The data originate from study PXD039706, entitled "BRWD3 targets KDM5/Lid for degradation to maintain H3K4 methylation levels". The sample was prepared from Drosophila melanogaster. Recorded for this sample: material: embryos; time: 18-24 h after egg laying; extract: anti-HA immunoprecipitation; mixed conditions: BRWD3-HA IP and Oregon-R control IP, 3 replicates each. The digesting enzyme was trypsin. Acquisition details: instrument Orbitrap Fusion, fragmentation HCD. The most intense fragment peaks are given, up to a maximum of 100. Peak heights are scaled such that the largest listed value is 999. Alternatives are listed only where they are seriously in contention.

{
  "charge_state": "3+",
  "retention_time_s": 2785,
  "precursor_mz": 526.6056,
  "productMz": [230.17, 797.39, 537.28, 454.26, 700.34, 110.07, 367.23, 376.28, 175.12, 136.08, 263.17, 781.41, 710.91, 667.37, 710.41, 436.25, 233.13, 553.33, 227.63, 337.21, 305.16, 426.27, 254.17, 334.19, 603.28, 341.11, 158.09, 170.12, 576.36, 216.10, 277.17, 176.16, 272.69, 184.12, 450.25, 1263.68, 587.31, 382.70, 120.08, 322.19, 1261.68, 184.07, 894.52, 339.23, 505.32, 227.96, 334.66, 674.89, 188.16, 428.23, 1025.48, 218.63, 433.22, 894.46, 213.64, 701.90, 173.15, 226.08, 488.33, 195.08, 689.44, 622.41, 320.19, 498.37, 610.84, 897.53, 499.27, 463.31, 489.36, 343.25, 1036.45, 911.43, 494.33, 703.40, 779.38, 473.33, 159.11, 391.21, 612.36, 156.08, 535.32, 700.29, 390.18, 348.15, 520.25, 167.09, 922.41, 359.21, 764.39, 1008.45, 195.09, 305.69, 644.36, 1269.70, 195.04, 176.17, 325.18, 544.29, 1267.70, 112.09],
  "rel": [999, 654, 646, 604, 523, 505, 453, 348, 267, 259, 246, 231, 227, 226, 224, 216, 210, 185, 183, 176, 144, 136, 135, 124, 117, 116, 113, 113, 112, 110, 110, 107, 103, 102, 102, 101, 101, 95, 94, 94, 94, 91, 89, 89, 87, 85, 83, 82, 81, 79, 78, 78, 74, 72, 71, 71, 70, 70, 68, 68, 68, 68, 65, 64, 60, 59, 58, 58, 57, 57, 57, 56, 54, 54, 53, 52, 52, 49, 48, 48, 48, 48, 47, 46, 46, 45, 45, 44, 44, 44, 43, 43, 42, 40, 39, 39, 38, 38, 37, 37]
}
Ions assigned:
175.12 y1 +R
322.19 y2 +F
450.25 y3 +Q
537.28 y4 +S
700.34 y5 +Y
797.39 y6 +P
911.43 y7 +N
1025.48 y8 +N
367.23 b1 +(+229.16)-H
184.12 b1 2+
454.26 b2 +S
227.63 b2 2+
553.33 b3 +V
277.17 b3 2+
667.37 b4 +N
334.19 b4 2+
781.41 b5 +N
391.21 b5 2+
158.09 y1-NH3
305.16 y2-NH3
433.22 y3-NH3
520.25 y4-NH3
779.38 y6-H2O
1008.45 y8-NH3
436.25 b2-H2O
218.63 b2-H2O 2+
535.32 b3-H2O
325.18 b4-H2O 2+
764.39 b5-NH3
382.70 b5-NH3 2+
339.23 a1
426.27 a2
216.10 int(SQ)
348.15 int(PYS)
110.07 imm(H)
112.09 imm(R-NH3)
120.08 imm(F)
136.08 imm(Y)
230.17 intact tag
Assignment: (+229.16)-HSVNNPYSQFR
Estimated probability: 99%
Lower-ranked matches: none close
Mods: a TMT 6/10/11-plex tag on the N-terminus | Chemical formula: C67[13C]4H105N20[15N]O20 | Error: +0.0 ppm | Matched intensity: 60% | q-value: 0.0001 | Precursor neutral mass: 1576.795 Da